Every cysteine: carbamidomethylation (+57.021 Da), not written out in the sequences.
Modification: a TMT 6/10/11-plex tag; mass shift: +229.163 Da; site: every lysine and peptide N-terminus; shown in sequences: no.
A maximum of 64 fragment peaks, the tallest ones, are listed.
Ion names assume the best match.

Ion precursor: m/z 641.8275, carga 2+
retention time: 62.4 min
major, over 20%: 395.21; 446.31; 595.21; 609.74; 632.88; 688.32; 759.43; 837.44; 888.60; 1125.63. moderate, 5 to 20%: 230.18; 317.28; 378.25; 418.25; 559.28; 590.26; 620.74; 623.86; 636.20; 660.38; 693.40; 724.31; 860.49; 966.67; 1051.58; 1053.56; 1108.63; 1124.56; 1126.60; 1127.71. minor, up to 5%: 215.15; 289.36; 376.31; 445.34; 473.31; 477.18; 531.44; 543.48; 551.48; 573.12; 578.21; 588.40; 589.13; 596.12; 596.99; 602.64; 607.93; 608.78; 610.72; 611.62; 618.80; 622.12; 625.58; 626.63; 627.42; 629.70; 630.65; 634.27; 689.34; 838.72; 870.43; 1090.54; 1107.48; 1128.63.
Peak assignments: 395.21 is y3 +YGR, 595.21 is y5 +AE, 724.31 is y6 +E, 837.44 is y7 +L, 966.67 is y8 +E, 317.28 is b1 +S, 446.31 is b2 +E, 559.28 is b3 +L, 688.32 is b4 +E, 759.43 is b5 +A, 888.60 is b6 +E, 1051.58 is b7 +Y, 1108.63 is b8 +G, 215.15 is y2-17, 378.25 is y3-17, 578.21 is y5-17, 870.43 is b6-18, 1090.54 is b8-18, 418.25 is a2, 531.44 is a3, 660.38 is a4, 860.49 is a6, 632.88 is p-18^2, 596.12 is y5 iso1, 689.34 is b4 iso1
Suggested sequence: SELEAEYGR
Confidence in the match: confident
Lower-ranked matches: none
Calculated mass: 1281.6404 Da | Error: +0.0 ppm | Bonds covered: 8 of 8 | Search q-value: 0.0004 | Precursor neutral mass: 1281.640 Da | Order not fixed by the main ion series: none

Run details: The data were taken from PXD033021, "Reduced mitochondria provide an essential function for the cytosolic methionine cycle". The biological source of the sample is Paratrimastix pyriformis. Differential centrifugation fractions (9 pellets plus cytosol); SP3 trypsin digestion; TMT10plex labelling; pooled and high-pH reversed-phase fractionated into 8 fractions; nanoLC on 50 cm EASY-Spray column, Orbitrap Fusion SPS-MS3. The sample: material: cells; tmt channels: differential centrifugation subcellular fractions (LOPIT). Peptides were produced with trypsin as the protease. Precursors were fragmented using CID; instrument: Orbitrap Fusion. The fragment scans are low resolution (about ±0.5 m/z).